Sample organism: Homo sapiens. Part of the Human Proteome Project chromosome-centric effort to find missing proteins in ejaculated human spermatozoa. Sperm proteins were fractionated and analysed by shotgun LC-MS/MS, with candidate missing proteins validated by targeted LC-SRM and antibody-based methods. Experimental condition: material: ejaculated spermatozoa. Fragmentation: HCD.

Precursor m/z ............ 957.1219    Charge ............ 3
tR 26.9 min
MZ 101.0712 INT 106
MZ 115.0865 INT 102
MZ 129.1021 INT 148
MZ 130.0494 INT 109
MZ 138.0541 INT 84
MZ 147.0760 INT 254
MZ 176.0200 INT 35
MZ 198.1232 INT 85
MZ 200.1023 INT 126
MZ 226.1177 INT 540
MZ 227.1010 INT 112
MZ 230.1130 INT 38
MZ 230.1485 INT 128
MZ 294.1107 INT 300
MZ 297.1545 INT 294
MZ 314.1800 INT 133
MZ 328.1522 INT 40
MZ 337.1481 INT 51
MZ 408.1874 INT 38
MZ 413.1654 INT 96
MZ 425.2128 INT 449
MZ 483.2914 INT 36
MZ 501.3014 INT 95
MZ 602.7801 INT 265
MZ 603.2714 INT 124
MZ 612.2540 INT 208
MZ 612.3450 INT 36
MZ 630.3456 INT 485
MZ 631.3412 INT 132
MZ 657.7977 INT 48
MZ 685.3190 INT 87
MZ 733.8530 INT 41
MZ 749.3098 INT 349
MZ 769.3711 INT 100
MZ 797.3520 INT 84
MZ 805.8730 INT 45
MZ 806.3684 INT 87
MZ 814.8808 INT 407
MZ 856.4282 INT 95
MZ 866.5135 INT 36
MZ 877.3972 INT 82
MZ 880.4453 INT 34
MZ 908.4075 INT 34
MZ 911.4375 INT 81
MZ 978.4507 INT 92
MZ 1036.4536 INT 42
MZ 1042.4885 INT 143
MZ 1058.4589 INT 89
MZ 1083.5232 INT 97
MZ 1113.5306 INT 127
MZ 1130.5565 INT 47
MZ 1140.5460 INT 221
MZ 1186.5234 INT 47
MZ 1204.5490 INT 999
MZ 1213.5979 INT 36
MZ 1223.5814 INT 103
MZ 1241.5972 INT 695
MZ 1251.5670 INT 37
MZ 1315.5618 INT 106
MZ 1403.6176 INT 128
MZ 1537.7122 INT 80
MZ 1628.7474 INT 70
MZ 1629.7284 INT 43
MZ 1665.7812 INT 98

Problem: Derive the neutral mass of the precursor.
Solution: 2868.344 Da, which is the difference m/z − 1.00728 multiplied by 3.

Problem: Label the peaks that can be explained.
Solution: 147.0760 (y1 +Q), 294.1107 (y2 +M(ox)), 749.3098 (y7), 877.3972 (y8 +K), 978.4507 (y9 +T), 1204.5490 (y11 +PE), 602.7801 (y11(2+)), 1403.6176 (y13 +AQ), 1628.7474 (y15 +PQ), 814.8808 (y15(2+)), 501.3014 (b5), 630.3456 (b6 +E), 856.4282 (b8 +PE), 1042.4885 (b10 +GE), 1113.5306 (b11 +A), 1241.5972 (b12 +Q), 733.8530 (b14(2+) +PQ), 1537.7122 (b15 +A), 769.3711 (b15(2+)), 1665.7812 (b16 +Q), 130.0494 (y1-NH3), 230.1130 (y2-CH4SO), 1140.5460 (y11-CH4SO), 1186.5234 (y11-H2O), 1315.5618 (y12-NH3), 657.7977 (y12-H2O(2+)), 805.8730 (y15-H2O(2+)), 806.3684 (y15-NH3(2+)), 483.2914 (b5-H2O), 612.3450 (b6-H2O), 1223.5814 (b12-H2O), 1213.5979 (a12), 198.1232 (int(QP-CO)), 200.1023 (int(AQ)), 226.1177 (int(QP)), 227.1010 (int(EP)), 230.1485 (int(TK)), 297.1545 (int(AQP)), 413.1654 (int(EPEG)), 425.2128 (int(AQPQ)), 101.0712 (imm(Q))

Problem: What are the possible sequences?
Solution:
* SATKLEPEGEAQPQAQPETKPEGTAM(ox)Q (99%)

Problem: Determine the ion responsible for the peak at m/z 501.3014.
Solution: Ion: b5. m/z: 501.3014. Corresponds to the first 5 residues (SATKL), charge 1+.

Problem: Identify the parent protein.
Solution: Testis-specific serine/threonine-protein kinase 1 (TSSK1B, Q9BXA7), residues 308 to 334.

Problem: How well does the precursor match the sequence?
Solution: Taking 957.1222 as the calculated m/z, the error equals -0.3 ppm.

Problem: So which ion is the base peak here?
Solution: That peak, m/z 1204.5490, is y11: the last 11 residues (PETKPEGTAMQ), charge 1+.